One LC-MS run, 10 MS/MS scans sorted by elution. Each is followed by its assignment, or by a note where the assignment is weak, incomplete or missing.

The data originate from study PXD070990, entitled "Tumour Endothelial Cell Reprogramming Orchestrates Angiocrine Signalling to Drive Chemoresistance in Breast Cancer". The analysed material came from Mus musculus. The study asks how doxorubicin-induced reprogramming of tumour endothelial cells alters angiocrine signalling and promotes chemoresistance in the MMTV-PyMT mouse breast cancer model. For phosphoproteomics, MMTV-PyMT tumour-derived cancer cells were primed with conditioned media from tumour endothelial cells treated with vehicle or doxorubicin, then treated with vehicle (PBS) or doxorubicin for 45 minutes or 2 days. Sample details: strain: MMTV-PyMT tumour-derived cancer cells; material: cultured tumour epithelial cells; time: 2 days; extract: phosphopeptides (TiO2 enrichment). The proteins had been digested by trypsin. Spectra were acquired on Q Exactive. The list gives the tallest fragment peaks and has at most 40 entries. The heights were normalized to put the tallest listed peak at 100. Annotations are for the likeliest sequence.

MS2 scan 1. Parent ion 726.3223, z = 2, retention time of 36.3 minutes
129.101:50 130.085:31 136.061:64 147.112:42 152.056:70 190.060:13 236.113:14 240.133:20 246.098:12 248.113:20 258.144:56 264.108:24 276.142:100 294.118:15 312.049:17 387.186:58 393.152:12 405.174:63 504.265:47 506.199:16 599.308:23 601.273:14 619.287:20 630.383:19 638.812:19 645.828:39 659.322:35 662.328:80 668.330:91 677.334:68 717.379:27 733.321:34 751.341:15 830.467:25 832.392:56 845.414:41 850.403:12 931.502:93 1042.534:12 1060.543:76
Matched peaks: y1-H2O = 129.101, y1-NH3 = 130.085, y1 = 147.112, y2-H2O = 258.144, b3-H3PO4 = 294.118, y3-H2O = 387.186, y4 = 504.265, y10^2 = 599.308, p-H3PO4^2 = 677.334, y6 = 717.379, b7-H3PO4 = 751.341, y7 = 830.467, b8-H3PO4 = 850.403, y8 = 931.502, y9-H2O = 1042.534, y9 = 1060.543
Best match: S(+79.97)SHETLNVVEEK
How sure: 60%
Other contenders: SS(+79.97)HETLNVVEEK 35%
Localization is not certain.

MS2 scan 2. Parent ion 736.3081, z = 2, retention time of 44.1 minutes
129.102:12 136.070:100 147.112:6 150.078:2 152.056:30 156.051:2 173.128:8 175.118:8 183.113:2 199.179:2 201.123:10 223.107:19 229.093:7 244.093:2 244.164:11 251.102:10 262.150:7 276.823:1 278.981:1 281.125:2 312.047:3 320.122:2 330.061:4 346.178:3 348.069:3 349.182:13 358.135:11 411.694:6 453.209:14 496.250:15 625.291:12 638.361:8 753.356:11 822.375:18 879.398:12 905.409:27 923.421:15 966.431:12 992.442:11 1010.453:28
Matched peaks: a2 = 173.128, y1 = 175.118, b2-H2O = 183.113, b2 = 201.123, y2 = 262.150, b3-H2O = 346.178, y3 = 349.182, y7-H3PO4^2 = 411.694, y4 = 496.250, y5 = 625.291, y6 = 753.356, y7-H3PO4 = 822.375, y8-H3PO4 = 923.421, y9-H3PO4 = 1010.453
Best match: LSYSTS(+79.97)QEFSSR
How sure: 95%
Other contenders: none

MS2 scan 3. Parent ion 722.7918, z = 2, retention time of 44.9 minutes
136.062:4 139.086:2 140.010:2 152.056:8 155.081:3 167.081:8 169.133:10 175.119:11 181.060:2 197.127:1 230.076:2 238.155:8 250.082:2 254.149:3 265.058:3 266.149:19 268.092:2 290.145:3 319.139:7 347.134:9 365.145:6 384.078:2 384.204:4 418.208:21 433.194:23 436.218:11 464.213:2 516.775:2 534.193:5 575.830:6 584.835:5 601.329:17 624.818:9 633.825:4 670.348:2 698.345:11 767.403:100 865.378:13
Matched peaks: internal PV-CO = 169.133, y1 = 175.119, internal PV = 197.127, internal S(+79.97)P = 265.058, y2 = 290.145, b3 = 384.078, y7-H3PO4^2 = 384.204, y7^2 = 433.194, y5 = 601.329, y6-H3PO4 = 670.348, y7-H3PO4 = 767.403, y7 = 865.378
Best match: ESS(+79.97)PVPS(+79.97)PTLDR
How sure: 70%
Other contenders: ES(+79.97)SPVPS(+79.97)PTLDR 30%
Localization is not certain.

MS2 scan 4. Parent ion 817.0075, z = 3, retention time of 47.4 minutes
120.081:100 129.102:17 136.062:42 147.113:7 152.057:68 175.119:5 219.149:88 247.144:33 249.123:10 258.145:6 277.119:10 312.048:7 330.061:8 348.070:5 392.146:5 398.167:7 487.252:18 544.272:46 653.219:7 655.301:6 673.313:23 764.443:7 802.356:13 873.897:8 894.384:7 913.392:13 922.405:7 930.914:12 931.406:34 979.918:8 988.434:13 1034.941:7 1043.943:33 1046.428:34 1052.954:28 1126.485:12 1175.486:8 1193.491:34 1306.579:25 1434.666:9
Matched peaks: Imm-F = 120.081, y1-H2O = 129.102, y1 = 147.113, a2 = 219.149, b2 = 247.144, internal FE-CO = 249.123, y2-H2O = 258.145, internal FE = 277.119, internal FED = 392.146, internal EGPN = 398.167, y4 = 487.252, y5 = 544.272, y6-H2O = 655.301, y6 = 673.313, y7 = 802.356, y15-H3PO4^2 = 873.897, y8-H2O = 913.392, y16-H3PO4^2 = 930.914, y8 = 931.406, y16^2 = 979.918, y17-H3PO4^2 = 988.434, y9 = 1046.428, y18-H3PO4^2 = 1052.954, y19-H3PO4^2 = 1126.485, y19^2 = 1175.486, y10 = 1193.491, y11 = 1306.579, y12 = 1434.666
Best match: VFEDNS(+79.97)NEKLFDEEEGPNEK
How sure: 99%
Other contenders: none

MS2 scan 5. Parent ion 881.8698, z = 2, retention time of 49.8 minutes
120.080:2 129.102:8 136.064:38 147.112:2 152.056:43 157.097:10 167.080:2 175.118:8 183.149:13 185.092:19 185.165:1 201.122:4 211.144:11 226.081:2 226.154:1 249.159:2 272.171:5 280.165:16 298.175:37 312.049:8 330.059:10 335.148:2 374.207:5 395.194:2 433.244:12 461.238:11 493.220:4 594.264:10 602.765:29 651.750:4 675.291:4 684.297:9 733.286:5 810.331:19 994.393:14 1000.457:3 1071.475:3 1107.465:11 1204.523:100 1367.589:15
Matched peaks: a2 = 157.097, b2-H2O = 167.080, y1 = 175.118, internal PI-CO = 183.149, b2 = 185.092, internal PI = 211.144, b3-H2O = 280.165, b3 = 298.175, y2 = 335.148, internal PIY = 374.207, a4 = 433.244, b4 = 461.238, y4 = 493.220, y5 = 594.264, y11-H3PO4^2 = 602.765, y11^2 = 651.750, y12-H3PO4^2 = 684.297, y12^2 = 733.286, y7 = 810.331, y9-H3PO4 = 994.393, y10-H3PO4 = 1107.465, y11-H3PO4 = 1204.523, y12-H3PO4 = 1367.589
Best match: SPIYPLS(+79.97)DSETSAC(+57.02)R
How sure: 98%
Other contenders: none

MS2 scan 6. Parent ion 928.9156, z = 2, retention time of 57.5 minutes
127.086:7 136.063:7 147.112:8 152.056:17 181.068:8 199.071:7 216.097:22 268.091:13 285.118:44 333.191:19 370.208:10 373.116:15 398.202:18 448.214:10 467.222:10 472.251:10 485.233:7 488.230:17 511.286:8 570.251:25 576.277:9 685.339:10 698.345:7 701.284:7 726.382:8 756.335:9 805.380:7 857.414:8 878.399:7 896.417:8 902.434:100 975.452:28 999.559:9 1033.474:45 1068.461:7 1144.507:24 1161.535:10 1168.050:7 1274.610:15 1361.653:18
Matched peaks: y1 = 147.112, b2-NH3 = 199.071, b2 = 216.097, b3-H3PO4 = 285.118, y2 = 333.191, b4-H3PO4 = 398.202, y3 = 448.214, b5-H3PO4 = 485.233, internal PTQQD = 570.251, y4 = 576.277, b7-H3PO4 = 726.382, y6 = 805.380, b8-H3PO4 = 857.414, y7 = 902.434, y8 = 1033.474, y9-NH3 = 1144.507, y9 = 1161.535, y10 = 1274.610, y11 = 1361.653
Best match: SQS(+79.97)LSLQMPTQQDWK
How sure: 98%
Other contenders: none

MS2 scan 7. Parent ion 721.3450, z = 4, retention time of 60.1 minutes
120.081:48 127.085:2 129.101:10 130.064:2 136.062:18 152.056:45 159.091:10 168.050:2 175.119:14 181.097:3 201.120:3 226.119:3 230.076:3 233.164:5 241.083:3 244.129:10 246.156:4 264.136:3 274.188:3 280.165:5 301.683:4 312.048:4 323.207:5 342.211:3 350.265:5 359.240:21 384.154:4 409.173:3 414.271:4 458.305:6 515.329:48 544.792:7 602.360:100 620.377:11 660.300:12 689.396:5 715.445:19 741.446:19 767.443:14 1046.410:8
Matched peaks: Imm-F = 120.081, Imm-W = 159.091, y1 = 175.119, b2-H2O = 226.119, b2 = 244.129, y2 = 246.156, y6^2 = 301.683, internal PPK = 323.207, y3-NH3 = 342.211, y3 = 359.240, y4 = 458.305, y5 = 515.329, y6 = 602.360, internal PPKPTV = 620.377, y7 = 715.445, y14^2 = 741.446, b8 = 1046.410
Best match: DKDDQEWESTS(+79.97)PPKPTVFISGVIAR
How sure: 70%
Other contenders: DKDDQEWES(+79.97)TSPPKPTVFISGVIAR 15%; DKDDQEWEST(+79.97)SPPKPTVFISGVIAR 5%
Localization is not certain.

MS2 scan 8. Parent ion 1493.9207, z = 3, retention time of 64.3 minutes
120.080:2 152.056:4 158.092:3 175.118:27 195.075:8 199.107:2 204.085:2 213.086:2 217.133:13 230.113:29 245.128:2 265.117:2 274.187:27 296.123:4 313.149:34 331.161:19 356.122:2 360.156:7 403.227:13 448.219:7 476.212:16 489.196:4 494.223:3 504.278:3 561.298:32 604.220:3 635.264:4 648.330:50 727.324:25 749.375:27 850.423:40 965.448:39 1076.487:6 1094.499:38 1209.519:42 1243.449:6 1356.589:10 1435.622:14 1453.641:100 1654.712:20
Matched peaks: Imm-F = 120.080, y1-NH3 = 158.092, y1 = 175.118, internal PT = 199.107, b2-NH3 = 213.086, internal PF-CO = 217.133, b2 = 230.113, internal PF = 245.128, internal TY = 265.117, y2 = 274.187, b3-H2O = 313.149, b3 = 331.161, internal PFD = 360.156, y3 = 403.227, b4-H2O = 476.212, internal PFDE = 489.196, b4 = 494.223, y4 = 504.278, y5 = 561.298, internal PFDED = 604.220, internal PFSSTD = 635.264, y6 = 648.330, y13^2 = 727.324, y7 = 749.375, y8 = 850.423, y9 = 965.448, y10-H2O = 1076.487, y10 = 1094.499, y11 = 1209.519, y12 = 1356.589, y13-H2O = 1435.622, y13 = 1453.641, y15 = 1654.712
Best match: TQTYPTDWS(+79.97)DDESNNPFSSTDANGDSNPFDEDTTSGTEVR
How sure: 25%
Other contenders: TQTYPTDWSDDES(+79.97)NNPFSSTDANGDSNPFDEDTTSGTEVR 15%; TQTYPTDWSDDESNNPFS(+79.97)STDANGDSNPFDEDTTSGTEVR 15%; TQTYPTDWSDDESNNPFSS(+79.97)TDANGDSNPFDEDTTSGTEVR 15%
Localization is not certain.

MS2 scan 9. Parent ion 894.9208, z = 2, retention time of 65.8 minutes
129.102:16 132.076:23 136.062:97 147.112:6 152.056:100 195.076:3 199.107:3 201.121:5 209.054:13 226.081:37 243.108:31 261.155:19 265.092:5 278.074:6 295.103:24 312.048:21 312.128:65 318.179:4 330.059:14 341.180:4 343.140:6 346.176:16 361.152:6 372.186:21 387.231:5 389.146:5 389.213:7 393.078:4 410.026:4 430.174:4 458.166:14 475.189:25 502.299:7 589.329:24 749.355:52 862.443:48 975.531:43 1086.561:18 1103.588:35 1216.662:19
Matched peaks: y1-H2O = 129.102, y1 = 147.112, internal SL = 201.121, b2-NH3 = 226.081, b2 = 243.108, y2 = 261.155, b3-H3PO4 = 312.128, internal LC(+57.02)S-H2O = 343.140, internal LC(+57.02)S = 361.152, y3-NH3 = 372.186, y3 = 389.213, b3-NH3 = 393.078, b4-H3PO4 = 475.189, y4 = 502.299, y5 = 589.329, y6 = 749.355, y7 = 862.443, y8 = 975.531, y9-NH3 = 1086.561, y9 = 1103.588, y10 = 1216.662
Best match: NQS(+79.97)YLQLLC(+57.02)SLQNK
How sure: 99%
Other contenders: none

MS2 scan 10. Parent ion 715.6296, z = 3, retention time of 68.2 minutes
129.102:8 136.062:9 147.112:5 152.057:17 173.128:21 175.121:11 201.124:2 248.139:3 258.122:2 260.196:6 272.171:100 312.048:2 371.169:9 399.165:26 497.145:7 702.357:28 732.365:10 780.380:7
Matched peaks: y1-H2O = 129.102, y1 = 147.112, a2 = 173.128, b2 = 201.124, y2 = 260.196, b4-H2O = 497.145, y12^2 = 732.365, y6 = 780.380
Best match: SLM(+15.99)S(+79.97)S(+79.97)PEDLTKDFEELK
How sure: 40%
Other contenders: S(+79.97)LM(+15.99)SS(+79.97)PEDLTKDFEELK 25%; S(+79.97)LM(+15.99)S(+79.97)SPEDLTKDFEELK 20%
Localization is not certain.